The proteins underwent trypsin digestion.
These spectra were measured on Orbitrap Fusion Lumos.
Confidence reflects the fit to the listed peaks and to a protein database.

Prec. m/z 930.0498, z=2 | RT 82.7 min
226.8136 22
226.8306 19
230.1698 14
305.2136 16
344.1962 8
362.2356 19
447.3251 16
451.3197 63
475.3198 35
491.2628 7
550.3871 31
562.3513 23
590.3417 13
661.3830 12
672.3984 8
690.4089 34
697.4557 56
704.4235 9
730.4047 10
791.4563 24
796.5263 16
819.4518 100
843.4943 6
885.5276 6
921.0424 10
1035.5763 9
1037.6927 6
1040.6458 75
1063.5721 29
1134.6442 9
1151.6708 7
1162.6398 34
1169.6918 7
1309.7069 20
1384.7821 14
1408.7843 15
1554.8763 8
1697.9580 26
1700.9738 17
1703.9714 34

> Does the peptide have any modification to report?
Yes, record a TMTpro tag on the N-terminus and a TMTpro tag on K11.

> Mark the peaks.
305.2136	tag ion
344.1962	PFV internal
362.2356	b1
447.3251	a2
451.3197	y1
475.3198	b2
491.2628	PFVF internal
550.3871	y2
562.3513	b3
672.3984	b4-H2O
690.4089	b4
697.4557	y3
791.4563	a5
796.5263	y4
819.4518	b5
921.0424	p-H2O²⁺
1035.5763	a7
1040.6458	y6
1063.5721	b7
1134.6442	a8
1151.6708	y7-H2O
1162.6398	b8
1169.6918	y7
1309.7069	b9
1384.7821	y9
1408.7843	b10

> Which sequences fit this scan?
(tmtpro)-GISQEPFVFVK(tmtpro) (almost certain, 99%)

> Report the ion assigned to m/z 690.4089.
m/z 690.4089 is b4: the first 4 residues (GISQ), charge 1+.

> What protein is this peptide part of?
Putative glutamate--cysteine ligase (gshA, Q6MH05), residues 260 to 270.

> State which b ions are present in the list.
b1, b2, b3, b4, b5, b7, b8, b9 and b10.